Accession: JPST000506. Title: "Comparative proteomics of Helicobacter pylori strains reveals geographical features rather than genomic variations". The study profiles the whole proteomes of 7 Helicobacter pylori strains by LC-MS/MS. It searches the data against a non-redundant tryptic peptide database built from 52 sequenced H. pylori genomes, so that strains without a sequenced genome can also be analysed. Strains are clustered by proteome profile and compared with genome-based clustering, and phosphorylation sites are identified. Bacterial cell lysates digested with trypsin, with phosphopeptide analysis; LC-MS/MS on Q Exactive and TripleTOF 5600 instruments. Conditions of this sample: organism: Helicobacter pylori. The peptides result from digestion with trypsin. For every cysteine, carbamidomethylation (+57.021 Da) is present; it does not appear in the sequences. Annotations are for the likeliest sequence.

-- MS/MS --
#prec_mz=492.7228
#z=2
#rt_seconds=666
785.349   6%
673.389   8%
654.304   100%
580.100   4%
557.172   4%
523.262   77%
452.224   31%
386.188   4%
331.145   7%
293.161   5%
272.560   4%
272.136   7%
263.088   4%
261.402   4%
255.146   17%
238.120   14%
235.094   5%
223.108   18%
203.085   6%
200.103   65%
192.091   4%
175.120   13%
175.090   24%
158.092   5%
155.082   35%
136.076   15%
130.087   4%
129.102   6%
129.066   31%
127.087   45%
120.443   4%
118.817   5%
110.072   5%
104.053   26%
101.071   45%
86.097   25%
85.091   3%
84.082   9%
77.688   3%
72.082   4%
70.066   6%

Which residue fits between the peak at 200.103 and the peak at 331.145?
Measured gap 131.042 versus residue mass 131.040: a match to methionine (M).

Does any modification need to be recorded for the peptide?
None to report.

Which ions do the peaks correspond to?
{"175.120": "y1", "452.224": "y3", "523.262": "y4", "654.304": "y5", "785.349": "y6", "129.066": "b2", "200.103": "b3", "331.145": "b4", "158.092": "y1-NH3", "272.136": "y2-NH3", "101.071": "a2", "175.090": "internal AM-CO", "203.085": "internal AM", "235.094": "internal MM-CO", "263.088": "internal MM", "104.053": "imm. M", "136.076": "imm. Y"}

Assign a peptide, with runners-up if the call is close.
1. GAAMMAYNR [0.99]

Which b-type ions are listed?
b2, b3 and b4.

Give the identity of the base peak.
That peak, m/z 654.304, is y5: the last 5 residues (MAYNR), charge 1+.

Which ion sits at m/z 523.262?
For m/z 523.262, the assignment is y4: the last 4 residues (AYNR), charge 1+.

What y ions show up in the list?
y1, y3, y4, y5 and y6.